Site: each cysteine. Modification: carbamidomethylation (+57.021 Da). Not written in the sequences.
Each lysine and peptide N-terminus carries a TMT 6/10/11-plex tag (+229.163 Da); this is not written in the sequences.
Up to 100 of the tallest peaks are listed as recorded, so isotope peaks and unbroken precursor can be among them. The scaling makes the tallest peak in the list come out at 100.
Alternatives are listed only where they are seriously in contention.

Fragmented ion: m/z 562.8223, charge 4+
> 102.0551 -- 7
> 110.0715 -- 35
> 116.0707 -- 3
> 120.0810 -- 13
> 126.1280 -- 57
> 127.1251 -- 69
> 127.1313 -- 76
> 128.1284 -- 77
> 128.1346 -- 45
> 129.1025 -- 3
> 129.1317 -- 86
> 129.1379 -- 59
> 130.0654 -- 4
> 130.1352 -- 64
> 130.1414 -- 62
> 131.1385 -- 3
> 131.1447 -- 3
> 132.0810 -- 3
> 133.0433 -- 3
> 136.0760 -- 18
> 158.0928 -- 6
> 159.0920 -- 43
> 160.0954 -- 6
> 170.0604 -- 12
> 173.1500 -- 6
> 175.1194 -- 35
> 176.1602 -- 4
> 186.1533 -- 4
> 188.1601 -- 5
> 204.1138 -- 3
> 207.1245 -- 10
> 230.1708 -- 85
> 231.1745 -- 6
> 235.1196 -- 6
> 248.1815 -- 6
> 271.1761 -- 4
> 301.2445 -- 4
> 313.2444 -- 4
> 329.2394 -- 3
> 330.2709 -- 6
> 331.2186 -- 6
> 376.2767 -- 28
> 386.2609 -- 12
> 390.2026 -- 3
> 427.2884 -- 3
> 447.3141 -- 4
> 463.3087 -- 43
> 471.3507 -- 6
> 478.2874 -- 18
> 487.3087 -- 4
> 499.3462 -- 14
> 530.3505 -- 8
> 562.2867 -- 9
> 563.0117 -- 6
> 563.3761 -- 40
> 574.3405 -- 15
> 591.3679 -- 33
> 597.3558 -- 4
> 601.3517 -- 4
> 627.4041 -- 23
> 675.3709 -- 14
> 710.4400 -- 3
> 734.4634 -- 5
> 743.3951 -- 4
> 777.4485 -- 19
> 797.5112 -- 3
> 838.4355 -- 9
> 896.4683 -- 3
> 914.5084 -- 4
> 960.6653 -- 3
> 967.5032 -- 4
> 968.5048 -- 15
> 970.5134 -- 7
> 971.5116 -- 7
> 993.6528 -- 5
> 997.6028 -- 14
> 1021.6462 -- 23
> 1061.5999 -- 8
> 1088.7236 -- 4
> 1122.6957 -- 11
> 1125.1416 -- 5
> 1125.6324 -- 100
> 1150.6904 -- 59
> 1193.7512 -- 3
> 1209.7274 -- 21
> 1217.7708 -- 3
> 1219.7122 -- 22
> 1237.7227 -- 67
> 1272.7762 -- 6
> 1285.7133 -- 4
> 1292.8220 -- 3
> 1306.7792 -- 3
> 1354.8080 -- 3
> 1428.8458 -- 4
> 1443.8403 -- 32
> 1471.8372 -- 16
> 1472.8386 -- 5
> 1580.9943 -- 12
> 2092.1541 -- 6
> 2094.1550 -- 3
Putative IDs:
1. TFVSKESPHWQSK, 99%
Modified residues: only the fixed ones
Elemental formula: C95[13C]12H165N22[15N]3O27
Monoisotopic mass: 2247.2620 Da
Precursor error: -0.9 ppm
Intensity explained: 69%
Cleavages seen: 10 of 12
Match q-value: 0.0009
From protein: Protein PRRC2B (PRRC2B, Q5JSZ5)
Protein positions: 1218-1230
Measured neutral mass: 2247.260 Da
Order not fixed by the main ion series: V3-K5
Assignments: 102.0551 immonium E, 110.0715 immonium H, 120.0810 immonium F, 126.1280 reporter, 127.1251 reporter, 127.1313 reporter, 128.1284 reporter, 128.1346 reporter, 129.1317 reporter, 129.1379 reporter, 130.1352 reporter, 130.1414 reporter, 131.1385 reporter, 131.1447 reporter, 159.0920 immonium W, 160.0954 immonium W isotope, 230.1708 tag ion, 231.1745 tag ion isotope, 331.2186 b1, 376.2767 y1, 463.3087 y2, 478.2874 b2, 574.3405 y3-NH3, 591.3679 y3, 777.4485 y4, 914.5084 y5, 993.6528 a5, 1021.6462 b5, 1122.6957 a6, 1150.6904 b6, 1209.7274 a7, 1219.7122 b7-H2O, 1237.7227 b7, 1443.8403 a9, 1471.8372 b9, 1472.8386 b9 isotope

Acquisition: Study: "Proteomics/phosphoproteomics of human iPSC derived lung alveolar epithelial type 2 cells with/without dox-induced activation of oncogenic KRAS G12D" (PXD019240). The sample comes from Homo sapiens. The sample: strain: iPSC line with NKX2-1 GFP and SFTPC tdTomato reporters; material: iPSC-derived alveolar epithelial type 2 cells; genotype: doxycycline-inducible KRAS G12D in AAVS1; extract: whole proteome; tmt mix: doxycycline vs vehicle. Protein digestion was performed with trypsin. The experiment used Q Exactive HF-X as its mass spectrometer. Fragments with a clear isotope pattern were recalculated as singly charged ions.